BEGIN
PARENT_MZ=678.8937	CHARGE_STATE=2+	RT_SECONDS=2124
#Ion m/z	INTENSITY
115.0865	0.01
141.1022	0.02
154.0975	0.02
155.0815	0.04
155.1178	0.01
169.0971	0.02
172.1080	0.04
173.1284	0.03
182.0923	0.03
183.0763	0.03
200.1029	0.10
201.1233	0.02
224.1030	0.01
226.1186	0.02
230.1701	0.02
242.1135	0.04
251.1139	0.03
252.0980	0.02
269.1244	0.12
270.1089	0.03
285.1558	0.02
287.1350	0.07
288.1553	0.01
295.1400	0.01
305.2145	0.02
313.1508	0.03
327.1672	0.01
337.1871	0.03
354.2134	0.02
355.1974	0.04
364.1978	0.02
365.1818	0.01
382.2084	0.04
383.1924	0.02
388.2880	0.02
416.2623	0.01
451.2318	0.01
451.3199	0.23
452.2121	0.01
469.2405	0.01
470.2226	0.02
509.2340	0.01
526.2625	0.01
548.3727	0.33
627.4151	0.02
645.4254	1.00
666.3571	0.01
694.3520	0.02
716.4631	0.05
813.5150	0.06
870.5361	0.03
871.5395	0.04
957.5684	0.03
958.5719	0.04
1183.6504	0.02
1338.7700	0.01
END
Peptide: QASISGPAPPK(tmtpro) (almost certain)
Elemental formula: C54[13C]7H102N14[15N]2O18
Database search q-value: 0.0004
What each peak is: 141.1022 PA-CO internal; 155.0815 GP internal; 169.0971 PA internal; 172.1080 a2; 173.1284 SI-CO internal; 182.0923 b2-H2O; 183.0763 b2-NH3; 200.1029 b2; 201.1233 SI internal; 224.1030 SGP-H2O internal; 226.1186 GPA internal; 242.1135 SGP internal; 269.1244 b3-H2O; 270.1089 b3-NH3; 287.1350 b3; 288.1553 SIS internal; 305.2145 intact tag; 313.1508 SGPA internal; 355.1974 ISGP internal; 382.2084 b4-H2O; 383.1924 b4-NH3; 451.3199 y1; 469.2405 b5-H2O; 470.2226 b5-NH3; 526.2625 b6-H2O; 548.3727 y2; 627.4151 y3-H2O; 645.4254 y3; 694.3520 b8-H2O; 716.4631 y4; 813.5150 y5; 870.5361 y6; 957.5684 y7

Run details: The sample material stems from Rattus norvegicus. Experimental condition: material: hippocampus; time: young adult (8 weeks old at start); tmt mix: ethanol gavage and water gavage rats; fraction: 18. Proteins were subjected to digestion with trypsin. Instrument | Q Exactive HF.